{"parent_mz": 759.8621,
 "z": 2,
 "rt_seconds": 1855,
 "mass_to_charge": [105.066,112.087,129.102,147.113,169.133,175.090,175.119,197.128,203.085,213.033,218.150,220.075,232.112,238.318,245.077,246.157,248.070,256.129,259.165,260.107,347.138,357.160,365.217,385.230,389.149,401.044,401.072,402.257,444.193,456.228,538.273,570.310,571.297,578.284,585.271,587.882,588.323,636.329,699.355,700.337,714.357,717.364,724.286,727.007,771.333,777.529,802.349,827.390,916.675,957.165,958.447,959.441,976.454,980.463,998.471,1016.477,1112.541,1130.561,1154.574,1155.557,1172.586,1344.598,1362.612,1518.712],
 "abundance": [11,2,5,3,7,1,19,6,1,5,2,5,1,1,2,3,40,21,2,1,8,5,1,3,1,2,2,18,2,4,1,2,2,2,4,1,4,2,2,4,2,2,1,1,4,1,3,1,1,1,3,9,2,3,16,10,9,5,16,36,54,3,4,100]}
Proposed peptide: SC[Carbamidomethyl]VPVC[Carbamidomethyl]VEADARR [99%]
Molecular formula: C60H103N21O21S2
Calculated monoisotopic mass: 1517.7079 Da
Cleavages seen: 8 of 12
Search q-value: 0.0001
Ions assigned:
175.119,y1+
402.257,y3+
588.323,y5+
717.364,y6+
976.454,y8+
538.273,y9++
1172.586,y10+
636.329,y11++
248.070,b2+
347.138,b3+
444.193,b4+
802.349,b7+
1344.598,b12+
385.230,y3-NH3+
570.310,y5-H2O+
571.297,y5-NH3+
699.355,y6-H2O+
700.337,y6-NH3+
958.447,y8-H2O+
959.441,y8-NH3+
1154.574,y10-H2O+
1155.557,y10-NH3+
578.284,y10-NH3++
220.075,a2+
1518.712,prec+
169.133,internal-VP-CO
197.128,internal-VP
232.112,internal-C[Carbamidomethyl]V-CO
260.107,internal-C[Carbamidomethyl]V
357.160,internal-C[Carbamidomethyl]VP
389.149,internal-C[Carbamidomethyl]VE
456.228,internal-C[Carbamidomethyl]VPV
585.271,internal-PVC[Carbamidomethyl]VE
112.087,imm(R-NH3)

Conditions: This one is from Schistosoma mansoni. Experimental condition: material: esophageal fragment; time: adult, 45 days after mouse infection. The enzyme used for digestion was trypsin.